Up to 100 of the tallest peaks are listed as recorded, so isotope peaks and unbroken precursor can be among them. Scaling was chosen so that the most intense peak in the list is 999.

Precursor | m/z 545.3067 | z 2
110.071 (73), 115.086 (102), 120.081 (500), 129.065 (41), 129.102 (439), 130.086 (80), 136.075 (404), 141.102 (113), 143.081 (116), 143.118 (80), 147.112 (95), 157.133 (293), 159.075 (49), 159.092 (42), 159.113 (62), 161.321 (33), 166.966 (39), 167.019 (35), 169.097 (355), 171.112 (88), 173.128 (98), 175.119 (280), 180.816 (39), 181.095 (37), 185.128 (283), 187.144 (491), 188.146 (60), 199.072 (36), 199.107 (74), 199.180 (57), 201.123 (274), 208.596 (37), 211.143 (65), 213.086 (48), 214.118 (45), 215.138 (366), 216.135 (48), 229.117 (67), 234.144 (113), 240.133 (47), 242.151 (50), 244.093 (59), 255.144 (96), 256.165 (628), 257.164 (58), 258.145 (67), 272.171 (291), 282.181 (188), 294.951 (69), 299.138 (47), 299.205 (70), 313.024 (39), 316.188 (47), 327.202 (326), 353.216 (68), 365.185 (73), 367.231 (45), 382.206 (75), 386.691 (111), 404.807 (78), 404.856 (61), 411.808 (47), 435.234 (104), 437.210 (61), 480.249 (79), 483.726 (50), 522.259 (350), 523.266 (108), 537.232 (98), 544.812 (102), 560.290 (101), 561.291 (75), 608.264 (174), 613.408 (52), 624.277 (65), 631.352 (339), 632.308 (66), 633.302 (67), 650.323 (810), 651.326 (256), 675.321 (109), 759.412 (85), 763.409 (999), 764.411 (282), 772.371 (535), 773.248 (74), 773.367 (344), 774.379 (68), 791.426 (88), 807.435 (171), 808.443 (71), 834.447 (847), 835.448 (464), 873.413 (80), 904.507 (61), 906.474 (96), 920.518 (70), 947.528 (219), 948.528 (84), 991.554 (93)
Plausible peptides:
1. AALALQSYPR (99%)
Calculated mass: 1088.5978 Da
Precursor mass error: +0.9 ppm
Share of listed intensity explained: 45%
Taxon: Homo sapiens
Stretches of unproven order: Q6-S7
Interpreted peaks:
175.119,y1
272.171,y2
435.234,y3
650.323,y5
763.409,y6
382.206,y6 2+
834.447,y7
947.528,y8
143.081,b2
256.165,b3
327.202,b4
255.144,y2-NH3
632.308,y5-H2O
633.302,y5-NH3
115.086,a2
299.205,a4
157.133,internal-AL-CO
185.128,internal-AL
242.151,internal-LQ
136.075,immonium Y
651.326,y5 M+1
764.411,y6 M+1
835.448,y7 M+1
948.528,y8 M+1

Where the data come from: The sample derives from Homo sapiens. The proteins had been digested by trypsin. For these spectra the fragmentation method was HCD.